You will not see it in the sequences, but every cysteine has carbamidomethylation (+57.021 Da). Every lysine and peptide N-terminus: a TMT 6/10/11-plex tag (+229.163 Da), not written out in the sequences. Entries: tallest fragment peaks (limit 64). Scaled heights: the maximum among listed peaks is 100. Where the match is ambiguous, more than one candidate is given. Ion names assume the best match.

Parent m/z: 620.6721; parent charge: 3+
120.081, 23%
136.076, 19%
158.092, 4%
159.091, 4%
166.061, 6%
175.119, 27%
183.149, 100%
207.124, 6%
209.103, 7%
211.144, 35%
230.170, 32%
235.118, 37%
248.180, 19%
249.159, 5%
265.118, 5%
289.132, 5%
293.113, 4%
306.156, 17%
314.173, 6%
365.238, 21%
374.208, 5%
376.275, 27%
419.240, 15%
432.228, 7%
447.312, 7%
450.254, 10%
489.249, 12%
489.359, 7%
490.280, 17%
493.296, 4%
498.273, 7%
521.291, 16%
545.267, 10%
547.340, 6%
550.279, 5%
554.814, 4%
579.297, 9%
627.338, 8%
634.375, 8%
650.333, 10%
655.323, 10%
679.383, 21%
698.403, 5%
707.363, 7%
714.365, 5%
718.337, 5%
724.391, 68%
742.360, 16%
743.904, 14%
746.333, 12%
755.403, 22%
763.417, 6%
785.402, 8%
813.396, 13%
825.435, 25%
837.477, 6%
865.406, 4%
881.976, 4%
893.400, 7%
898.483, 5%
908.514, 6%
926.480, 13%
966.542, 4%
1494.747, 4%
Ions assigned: y6 (724.391), intact tag (230.170), y1 (175.119), imm(Y) (136.076), y4 (490.280), y2 (306.156), y3 (419.240), y5 (627.338), y6-NH3 (707.363), y5^2 (314.173), y8 (908.514), y7 (837.477), y2-NH3 (289.132), int(PHAIM) (550.279), y1-NH3 (158.092)
Peptide call: PIYEGYALPHAIMR
Certainty: 99%
Molecular formula: C84[13C]4H135N20[15N]O21S
Source protein: Actin (Q6U1K1)
Protein positions: 165-178
Stretches of unproven order: P1-Y6

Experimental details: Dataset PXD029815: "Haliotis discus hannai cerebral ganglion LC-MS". The sample originates from Haliotis discus hannai. The sample: run type: fraction series; material: cerebral ganglion; time of day: 00:00 (group D) and 12:00 (group L) mixed in TMT set. The sample was digested using trypsin. The instrument was LTQ FT, and the fragmentation method was HCD.